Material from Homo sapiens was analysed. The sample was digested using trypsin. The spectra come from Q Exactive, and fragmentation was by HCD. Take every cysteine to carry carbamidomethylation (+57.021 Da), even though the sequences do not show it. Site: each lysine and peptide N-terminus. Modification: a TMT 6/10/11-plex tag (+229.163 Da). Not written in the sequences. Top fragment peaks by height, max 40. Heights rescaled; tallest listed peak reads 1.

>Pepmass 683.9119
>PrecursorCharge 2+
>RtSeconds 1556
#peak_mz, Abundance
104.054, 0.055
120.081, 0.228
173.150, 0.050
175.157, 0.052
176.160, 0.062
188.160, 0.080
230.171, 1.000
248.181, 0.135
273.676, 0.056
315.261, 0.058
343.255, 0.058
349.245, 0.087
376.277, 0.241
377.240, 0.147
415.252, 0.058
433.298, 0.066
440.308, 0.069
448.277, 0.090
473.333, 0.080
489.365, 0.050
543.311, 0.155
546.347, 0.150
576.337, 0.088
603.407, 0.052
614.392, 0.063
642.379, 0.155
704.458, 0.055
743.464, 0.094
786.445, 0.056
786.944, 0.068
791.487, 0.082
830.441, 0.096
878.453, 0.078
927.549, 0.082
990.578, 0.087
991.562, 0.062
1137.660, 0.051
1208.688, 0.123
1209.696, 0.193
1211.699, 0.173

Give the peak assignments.
120.081 imm F, 230.171 whole tag, 349.245 a1, 376.277 y1, 377.240 b1, 448.277 b2, 489.365 y2, 576.337 b3, 603.407 y3, 704.458 y4, 791.487 y5, 878.453 b6, 990.578 y7

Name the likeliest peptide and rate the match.
FAQSTNLK
ID confidence: very high
Next best: none

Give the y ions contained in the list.
y1, y2, y3, y4, y5 and y7.

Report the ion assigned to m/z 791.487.
Peak at m/z 791.487, assigned y5: the last 5 residues (STNLK), charge 1+.

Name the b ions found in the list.
b1, b2, b3 and b6.